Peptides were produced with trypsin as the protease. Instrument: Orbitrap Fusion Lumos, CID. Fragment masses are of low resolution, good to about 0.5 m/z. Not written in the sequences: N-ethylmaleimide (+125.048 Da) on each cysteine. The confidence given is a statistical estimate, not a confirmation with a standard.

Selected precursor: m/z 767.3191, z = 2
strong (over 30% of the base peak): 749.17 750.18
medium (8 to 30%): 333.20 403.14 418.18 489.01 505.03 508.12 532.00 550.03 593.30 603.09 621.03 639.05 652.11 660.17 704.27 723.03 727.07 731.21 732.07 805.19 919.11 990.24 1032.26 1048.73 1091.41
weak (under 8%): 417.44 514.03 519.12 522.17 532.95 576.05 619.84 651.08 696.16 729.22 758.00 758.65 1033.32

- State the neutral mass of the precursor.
  1532.624 Da = 2 × (m/z − 1.00728).

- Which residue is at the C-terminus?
  It is lysine (K).

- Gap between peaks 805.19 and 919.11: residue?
  Difference 113.92, in line with asparagine (N) (residue mass 114.04).

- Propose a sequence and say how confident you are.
  VDCTANTNTCNK
How sure: very high, 99%

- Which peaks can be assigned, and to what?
  403.14 is y6++, 489.01 is y3, 651.08 is y10-H2O++, 660.17 is y10++, 704.27 is y5, 729.22 is b6, 805.19 is y6, 919.11 is y7, 990.24 is y8, 1091.41 is y9

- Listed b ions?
  b6.

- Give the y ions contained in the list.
  y3, y5, y6, y7, y8, y9 and y10.